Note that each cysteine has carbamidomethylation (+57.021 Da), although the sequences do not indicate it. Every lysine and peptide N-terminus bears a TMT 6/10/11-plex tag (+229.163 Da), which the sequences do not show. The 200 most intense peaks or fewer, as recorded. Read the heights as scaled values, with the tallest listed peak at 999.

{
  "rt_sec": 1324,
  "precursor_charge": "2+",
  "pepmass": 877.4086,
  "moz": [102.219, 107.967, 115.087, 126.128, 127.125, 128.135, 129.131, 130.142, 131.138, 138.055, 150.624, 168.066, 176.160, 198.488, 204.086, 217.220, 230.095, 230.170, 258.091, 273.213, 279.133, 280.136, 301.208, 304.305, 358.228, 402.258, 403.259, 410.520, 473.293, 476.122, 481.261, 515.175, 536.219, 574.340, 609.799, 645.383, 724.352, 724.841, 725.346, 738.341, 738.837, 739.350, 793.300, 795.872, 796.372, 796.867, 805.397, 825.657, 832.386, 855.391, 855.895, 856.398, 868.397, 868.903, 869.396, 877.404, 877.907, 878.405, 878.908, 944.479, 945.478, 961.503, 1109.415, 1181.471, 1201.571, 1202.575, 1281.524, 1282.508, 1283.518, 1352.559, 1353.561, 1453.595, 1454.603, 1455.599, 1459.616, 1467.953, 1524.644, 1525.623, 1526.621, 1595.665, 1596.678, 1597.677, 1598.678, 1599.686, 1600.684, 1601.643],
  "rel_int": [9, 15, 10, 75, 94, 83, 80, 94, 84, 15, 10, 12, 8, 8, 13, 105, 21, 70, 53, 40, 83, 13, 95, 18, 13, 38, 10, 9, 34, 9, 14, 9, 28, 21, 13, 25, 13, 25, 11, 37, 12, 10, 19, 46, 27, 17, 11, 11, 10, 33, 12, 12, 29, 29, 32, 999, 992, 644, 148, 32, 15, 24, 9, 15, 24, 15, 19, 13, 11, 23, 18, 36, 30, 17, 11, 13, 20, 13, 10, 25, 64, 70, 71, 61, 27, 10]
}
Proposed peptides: {"ATATACRPCPCPY": "99%"}
Calculated mass: 1752.7949 Da
Bond coverage: 9 of 12
Source protein: Heparan sulfate proteoglycan 2 (Hspg2, F1LTJ5)
Taxon: Rattus norvegicus
Fragment annotation:
126.128,reporter
127.125,reporter
128.135,reporter
129.131,reporter
130.142,reporter
131.138,reporter
230.095,int PC-CO
230.170,whole tag
258.091,int PC
273.213,a1
279.133,y2
280.136,y2 iso1
301.208,b1
402.258,b2
403.259,b2 iso1
473.293,b3
481.261,b7++
515.175,int PCPC
536.219,y4
574.340,b4
609.799,b9++
645.383,b5
738.341,b11++
738.837,b11++ iso1
793.300,y6
805.397,b6
868.397,precursor-H2O++
868.903,precursor-H2O++ iso1
877.404,precursor++
877.907,precursor++ iso1
878.405,precursor++ iso2
878.908,precursor++ iso3
944.479,b7-NH3
945.478,b7-NH3 iso1
961.503,b7
1109.415,y8
1201.571,b9-NH3
1202.575,b9-NH3 iso1
1281.524,y10
1352.559,y11
1353.561,y11 iso1
1453.595,y12
1454.603,y12 iso1
1455.599,y12 iso2

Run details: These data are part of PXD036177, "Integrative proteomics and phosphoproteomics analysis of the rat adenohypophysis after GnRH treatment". The sample comes from Rattus norvegicus. Recorded for this sample: material: adenohypophysis; multiplexed conditions: negative control and GnRH (gonadorelin) treated. The proteins underwent trypsin digestion. Run on Q Exactive HF, fragmented with HCD.